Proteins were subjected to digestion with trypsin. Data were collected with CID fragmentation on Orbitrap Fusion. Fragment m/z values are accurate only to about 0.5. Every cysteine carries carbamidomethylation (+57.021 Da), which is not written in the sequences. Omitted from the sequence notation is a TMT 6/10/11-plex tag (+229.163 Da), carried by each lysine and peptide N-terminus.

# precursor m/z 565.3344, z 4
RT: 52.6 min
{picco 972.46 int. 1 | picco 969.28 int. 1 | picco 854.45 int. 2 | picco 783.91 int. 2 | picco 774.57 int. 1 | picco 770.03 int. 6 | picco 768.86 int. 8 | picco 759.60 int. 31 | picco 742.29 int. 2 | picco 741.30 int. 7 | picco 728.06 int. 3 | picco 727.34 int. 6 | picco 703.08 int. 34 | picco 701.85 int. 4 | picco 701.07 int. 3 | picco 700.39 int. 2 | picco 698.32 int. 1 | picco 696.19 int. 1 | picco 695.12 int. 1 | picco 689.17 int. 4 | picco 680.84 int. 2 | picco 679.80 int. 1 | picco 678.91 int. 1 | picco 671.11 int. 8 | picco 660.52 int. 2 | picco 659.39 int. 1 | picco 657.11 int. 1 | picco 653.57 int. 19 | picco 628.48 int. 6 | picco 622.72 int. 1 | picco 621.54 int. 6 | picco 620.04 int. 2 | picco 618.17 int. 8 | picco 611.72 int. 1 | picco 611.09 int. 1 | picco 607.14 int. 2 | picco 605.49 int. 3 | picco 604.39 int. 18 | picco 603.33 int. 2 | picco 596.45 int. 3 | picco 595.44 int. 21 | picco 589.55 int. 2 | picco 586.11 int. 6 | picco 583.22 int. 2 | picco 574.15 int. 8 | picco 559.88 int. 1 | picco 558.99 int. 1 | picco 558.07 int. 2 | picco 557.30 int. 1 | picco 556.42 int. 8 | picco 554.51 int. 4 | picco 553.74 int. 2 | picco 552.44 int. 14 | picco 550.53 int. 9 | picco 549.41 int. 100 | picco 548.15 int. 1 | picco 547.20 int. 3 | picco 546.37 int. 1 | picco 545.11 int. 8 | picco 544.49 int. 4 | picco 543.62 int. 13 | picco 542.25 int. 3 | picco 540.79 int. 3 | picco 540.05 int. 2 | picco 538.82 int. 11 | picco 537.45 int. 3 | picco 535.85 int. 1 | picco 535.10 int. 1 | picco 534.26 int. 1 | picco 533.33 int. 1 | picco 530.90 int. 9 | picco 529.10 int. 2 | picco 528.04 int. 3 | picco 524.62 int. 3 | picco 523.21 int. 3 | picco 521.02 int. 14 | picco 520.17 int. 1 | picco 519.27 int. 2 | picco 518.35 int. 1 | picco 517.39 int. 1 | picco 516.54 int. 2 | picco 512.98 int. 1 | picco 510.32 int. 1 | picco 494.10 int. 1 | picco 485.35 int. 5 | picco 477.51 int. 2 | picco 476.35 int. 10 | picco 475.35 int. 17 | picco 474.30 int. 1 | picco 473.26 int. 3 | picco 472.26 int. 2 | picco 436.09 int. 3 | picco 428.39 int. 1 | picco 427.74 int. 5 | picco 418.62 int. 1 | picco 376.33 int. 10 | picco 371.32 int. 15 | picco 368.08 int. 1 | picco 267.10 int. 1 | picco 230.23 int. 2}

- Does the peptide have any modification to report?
  Yes, modified as follows: oxidation on M2.

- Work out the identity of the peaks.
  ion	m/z
y1 +K	376.33
y2 +V	475.35
y3 +E	604.39
y4 2+ +H	371.32
b8 2+	653.57
b9 2+ +V	703.08
b10 2+ +L	759.60
b12 3+ +HE	595.44
y3 iso1	605.49

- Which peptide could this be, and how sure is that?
  #1 KM(ox)EGVTNAVLHEVK, probability 0.99

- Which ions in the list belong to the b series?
  b8, b9, b10 and b12.

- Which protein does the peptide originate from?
  Alpha-ketoglutarate-dependent dioxygenase FTO (FTO, Q9C0B1), residues 409 to 422.

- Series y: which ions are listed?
  y1, y2, y3 and y4.

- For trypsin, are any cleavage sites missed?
  Cleavage did not occur after K1; the total is 1.